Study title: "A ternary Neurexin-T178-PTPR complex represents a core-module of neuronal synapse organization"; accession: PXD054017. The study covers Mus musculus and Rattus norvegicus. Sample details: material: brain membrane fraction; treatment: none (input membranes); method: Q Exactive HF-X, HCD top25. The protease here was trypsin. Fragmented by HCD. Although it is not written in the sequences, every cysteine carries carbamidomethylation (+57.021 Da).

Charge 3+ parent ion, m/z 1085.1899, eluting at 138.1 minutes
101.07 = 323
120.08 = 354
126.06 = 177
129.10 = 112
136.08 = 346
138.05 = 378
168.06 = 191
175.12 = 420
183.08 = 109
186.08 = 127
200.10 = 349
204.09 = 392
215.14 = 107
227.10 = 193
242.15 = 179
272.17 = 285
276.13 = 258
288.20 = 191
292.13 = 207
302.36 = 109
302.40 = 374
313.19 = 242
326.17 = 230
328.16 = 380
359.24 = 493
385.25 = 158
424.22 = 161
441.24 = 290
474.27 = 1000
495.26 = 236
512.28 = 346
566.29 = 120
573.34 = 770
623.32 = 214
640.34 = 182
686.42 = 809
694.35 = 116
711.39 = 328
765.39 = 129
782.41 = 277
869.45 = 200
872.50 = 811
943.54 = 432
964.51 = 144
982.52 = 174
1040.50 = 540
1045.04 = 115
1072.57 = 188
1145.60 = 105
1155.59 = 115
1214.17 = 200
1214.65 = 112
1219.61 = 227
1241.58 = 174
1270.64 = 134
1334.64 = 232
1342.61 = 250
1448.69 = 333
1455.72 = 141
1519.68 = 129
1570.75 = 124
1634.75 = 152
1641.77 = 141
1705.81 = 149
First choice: AQQLAQAASLYQFQADANDM[+15.9949]EAWLVDALR (99%)
Elemental formula: C142H217N39O47S | Error: -1.0 ppm | From protein: Spectrin beta chain (Sptbn2, Q68FG2) | Protein positions: 740-768 | Residues the ladder does not order: A1-Q2, Q12-Q14, D16-A17
Peak annotations:
101.07: imm. Q
120.08: imm. F
136.08: imm. Y
175.12: y1
183.08: b2-NH3
200.10: b2
242.15: internal QL
276.13: internal QF
288.20: y2
292.13: internal YQ
313.19: internal QLA
328.16: b3
359.24: y3
424.22: b4-NH3
441.24: b4
474.27: y4
495.26: b5-NH3
512.28: b5
573.34: y5
623.32: b6-NH3
640.34: b6
686.42: y6
694.35: b7-NH3
711.39: b7
765.39: b8-NH3
782.41: b8
869.45: b9
872.50: y7
943.54: y8
964.51: b10-H2O
982.52: b10
1072.57: y9
1145.60: b11
1219.61: y10
1270.64: y11-CH4SO
1334.64: y11
1448.69: y12
1455.72: y13-CH4SO
1570.75: y14-CH4SO
1634.75: y14
1641.77: y15-CH4SO
1705.81: y15